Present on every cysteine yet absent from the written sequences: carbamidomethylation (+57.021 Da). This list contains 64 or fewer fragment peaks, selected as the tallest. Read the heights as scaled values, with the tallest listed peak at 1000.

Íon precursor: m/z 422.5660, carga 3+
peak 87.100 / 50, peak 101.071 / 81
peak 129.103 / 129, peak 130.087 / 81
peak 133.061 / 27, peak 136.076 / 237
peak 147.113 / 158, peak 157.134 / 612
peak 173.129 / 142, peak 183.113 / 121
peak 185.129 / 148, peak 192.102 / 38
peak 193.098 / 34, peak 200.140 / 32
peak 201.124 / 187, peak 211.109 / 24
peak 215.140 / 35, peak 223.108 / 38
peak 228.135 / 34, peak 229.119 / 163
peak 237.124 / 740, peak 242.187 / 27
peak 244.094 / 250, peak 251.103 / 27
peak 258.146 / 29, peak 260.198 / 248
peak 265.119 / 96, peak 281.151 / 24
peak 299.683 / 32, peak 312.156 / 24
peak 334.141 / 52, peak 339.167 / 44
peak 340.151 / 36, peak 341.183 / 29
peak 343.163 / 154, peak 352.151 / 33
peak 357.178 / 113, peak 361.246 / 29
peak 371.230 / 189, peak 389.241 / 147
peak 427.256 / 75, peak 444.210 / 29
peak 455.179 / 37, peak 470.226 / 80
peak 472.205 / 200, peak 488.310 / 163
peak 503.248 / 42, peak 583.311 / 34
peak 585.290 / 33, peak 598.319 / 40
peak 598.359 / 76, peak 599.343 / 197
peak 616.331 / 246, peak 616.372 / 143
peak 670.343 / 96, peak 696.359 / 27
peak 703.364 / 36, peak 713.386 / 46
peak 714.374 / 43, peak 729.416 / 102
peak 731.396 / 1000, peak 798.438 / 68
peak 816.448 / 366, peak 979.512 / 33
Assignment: no reliable match
Observed mass: 1264.676 Da

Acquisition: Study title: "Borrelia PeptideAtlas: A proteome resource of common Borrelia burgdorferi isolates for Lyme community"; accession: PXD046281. Origin (species): Borreliella burgdorferi. The sample: run type: fraction series; strain: B31-5A4; extract: total proteome, high pH reversed-phase fractionation; fraction: fraction 9.